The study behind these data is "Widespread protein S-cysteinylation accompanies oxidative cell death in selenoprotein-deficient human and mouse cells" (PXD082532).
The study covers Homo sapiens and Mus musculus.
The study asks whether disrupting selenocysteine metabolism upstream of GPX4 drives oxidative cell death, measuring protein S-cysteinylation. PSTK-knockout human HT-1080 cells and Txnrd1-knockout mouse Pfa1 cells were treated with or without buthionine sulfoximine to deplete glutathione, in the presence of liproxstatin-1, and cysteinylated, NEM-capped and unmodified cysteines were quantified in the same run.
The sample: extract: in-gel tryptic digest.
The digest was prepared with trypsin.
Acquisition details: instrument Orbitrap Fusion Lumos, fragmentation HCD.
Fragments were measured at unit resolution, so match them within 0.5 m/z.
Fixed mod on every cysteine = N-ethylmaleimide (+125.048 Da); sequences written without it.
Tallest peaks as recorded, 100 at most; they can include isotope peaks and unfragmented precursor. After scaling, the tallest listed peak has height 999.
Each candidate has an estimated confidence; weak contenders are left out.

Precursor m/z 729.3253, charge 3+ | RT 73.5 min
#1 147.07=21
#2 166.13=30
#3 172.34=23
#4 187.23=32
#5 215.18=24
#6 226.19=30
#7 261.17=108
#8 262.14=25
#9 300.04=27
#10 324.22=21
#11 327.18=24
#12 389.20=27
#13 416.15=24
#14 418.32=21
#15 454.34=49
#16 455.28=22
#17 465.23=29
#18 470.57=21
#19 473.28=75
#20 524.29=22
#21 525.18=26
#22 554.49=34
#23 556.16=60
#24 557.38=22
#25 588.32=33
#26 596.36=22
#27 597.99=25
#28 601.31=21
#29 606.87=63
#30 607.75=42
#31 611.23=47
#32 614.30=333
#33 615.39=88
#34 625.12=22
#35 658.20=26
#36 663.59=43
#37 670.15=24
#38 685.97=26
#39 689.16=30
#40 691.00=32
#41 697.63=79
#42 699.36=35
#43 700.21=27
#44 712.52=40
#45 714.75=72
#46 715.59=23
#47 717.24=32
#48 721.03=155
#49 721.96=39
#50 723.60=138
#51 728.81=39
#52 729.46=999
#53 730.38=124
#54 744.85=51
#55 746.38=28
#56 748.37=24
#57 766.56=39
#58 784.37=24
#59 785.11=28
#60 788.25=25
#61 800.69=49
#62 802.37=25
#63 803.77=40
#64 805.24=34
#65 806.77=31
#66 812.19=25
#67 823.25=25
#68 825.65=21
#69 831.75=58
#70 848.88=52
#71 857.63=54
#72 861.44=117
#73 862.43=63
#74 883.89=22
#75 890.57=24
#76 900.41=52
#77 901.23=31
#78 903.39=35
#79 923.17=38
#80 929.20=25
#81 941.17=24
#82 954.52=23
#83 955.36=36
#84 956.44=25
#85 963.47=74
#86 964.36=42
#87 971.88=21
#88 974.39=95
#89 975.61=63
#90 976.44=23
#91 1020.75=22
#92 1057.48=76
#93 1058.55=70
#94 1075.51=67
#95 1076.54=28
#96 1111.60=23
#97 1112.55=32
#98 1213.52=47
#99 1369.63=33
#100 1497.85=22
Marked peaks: 147.07 (y1) | 261.17 (y2) | 473.28 (y4) | 524.29 (b4) | 556.16 (y9(2+)) | 611.23 (b5) | 721.03 (b12(2+)) | 723.60 (parent-H2O(3+)) | 744.85 (y12(2+)) | 746.38 (y6) | 857.63 (b14(2+)) | 861.44 (y7) | 862.43 (y7 iso1) | 900.41 (y15(2+)) | 929.20 (y16(2+)) | 954.52 (b16-H2O(2+)) | 963.47 (b16(2+)) | 974.39 (b8 or y8) | 1020.75 (b17(2+)) | 1057.48 (b9-H2O) | 1075.51 (b9) | 1076.54 (b9 iso1) | 1111.60 (y9)
Sequence: CTGHSSYITHLDWSPDNK
Conf.: almost certain, 99%
Modified residues: only the fixed ones; Chemical formula: C95H136N26O32S; Mass error: +0.3 ppm; Bonds covered: 11 of 17; Observed mass: 2184.954 Da